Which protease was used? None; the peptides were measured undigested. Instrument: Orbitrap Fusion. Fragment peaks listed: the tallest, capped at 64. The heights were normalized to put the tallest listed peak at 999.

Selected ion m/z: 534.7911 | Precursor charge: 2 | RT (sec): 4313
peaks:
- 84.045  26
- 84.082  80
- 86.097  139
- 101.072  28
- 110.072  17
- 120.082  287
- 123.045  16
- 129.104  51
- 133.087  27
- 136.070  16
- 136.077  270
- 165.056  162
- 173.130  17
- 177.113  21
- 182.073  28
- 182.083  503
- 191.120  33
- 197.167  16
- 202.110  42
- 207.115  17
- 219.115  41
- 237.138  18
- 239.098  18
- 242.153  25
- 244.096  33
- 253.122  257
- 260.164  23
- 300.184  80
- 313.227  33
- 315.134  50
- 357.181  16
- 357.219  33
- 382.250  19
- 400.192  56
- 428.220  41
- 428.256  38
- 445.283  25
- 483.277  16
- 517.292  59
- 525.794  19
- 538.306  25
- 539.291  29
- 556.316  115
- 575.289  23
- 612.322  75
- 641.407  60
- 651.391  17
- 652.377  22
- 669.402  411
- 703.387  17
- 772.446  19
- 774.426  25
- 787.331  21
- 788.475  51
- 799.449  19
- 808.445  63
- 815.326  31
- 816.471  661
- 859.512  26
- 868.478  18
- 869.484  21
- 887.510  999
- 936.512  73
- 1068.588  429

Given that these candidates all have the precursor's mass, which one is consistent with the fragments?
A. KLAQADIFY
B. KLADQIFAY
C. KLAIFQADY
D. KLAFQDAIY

The answer is B, KLADQIFAY.

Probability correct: 99%
What each peak is: 84.045 Q-NH3 immonium; 84.082 K-NH3 immonium; 86.097 L/I immonium; 101.072 Q immonium; 120.082 F immonium; 136.077 Y immonium; 182.083 y(1)+; 191.120 internal FA-CO; 219.115 internal FA; 242.153 internal QI; 244.096 internal DQ; 253.122 y(2)+; 313.227 b(3)+; 315.134 internal ADQ; 357.181 internal DQI; 400.192 y(3)+; 428.220 internal LADQ; 428.256 b(4)+; 525.794 precursor-H2O++; 538.306 b(5)-H2O+; 539.291 b(5)-NH3+; 556.316 b(5)+; 641.407 a(6)+; 651.391 b(6)-H2O+; 652.377 b(6)-NH3+; 669.402 b(6)+; 788.475 a(7)+; 799.449 b(7)-NH3+; 816.471 b(7)+; 859.512 a(8)+; 887.510 b(8)+; 1068.588 precursor+